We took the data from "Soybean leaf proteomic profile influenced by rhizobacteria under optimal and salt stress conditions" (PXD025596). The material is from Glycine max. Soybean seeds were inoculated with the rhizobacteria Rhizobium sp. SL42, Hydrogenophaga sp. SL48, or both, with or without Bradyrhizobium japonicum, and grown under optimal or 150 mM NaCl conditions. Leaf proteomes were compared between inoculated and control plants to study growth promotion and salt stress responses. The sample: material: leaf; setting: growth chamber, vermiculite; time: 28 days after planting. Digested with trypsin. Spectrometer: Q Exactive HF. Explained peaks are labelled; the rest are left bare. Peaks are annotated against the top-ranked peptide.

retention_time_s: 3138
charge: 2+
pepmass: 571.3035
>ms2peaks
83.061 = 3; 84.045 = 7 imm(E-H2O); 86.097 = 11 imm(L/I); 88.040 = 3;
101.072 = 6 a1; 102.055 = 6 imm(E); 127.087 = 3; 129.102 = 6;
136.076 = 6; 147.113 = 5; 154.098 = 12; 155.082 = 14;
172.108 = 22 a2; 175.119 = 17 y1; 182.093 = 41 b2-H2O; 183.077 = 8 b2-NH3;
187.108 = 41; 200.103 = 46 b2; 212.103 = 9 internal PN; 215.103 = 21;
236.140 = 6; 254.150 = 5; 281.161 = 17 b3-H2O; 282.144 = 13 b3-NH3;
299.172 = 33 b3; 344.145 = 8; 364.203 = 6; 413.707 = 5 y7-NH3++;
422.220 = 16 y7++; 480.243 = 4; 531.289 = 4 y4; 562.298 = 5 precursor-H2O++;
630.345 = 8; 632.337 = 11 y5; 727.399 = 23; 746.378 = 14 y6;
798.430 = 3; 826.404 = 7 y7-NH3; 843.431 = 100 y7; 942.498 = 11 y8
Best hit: QAVPNTNLER
Confidence in the match: 99%
Alternative assignments: none
Molecular formula: C47H80N16O17 | Calculated monoisotopic mass: 1140.5887 Da | Precursor mass error: +3.2 ppm | Intensity explained: 70% | Bond coverage: 6 of 9 | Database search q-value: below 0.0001 | Protein match: Large ribosomal subunit protein uL14c (rpl14, Q2PMP9) | Protein's organism: Glycine max | Measured neutral mass: 1140.592 Da | Order taken from the database: Q1-A2, N7-E9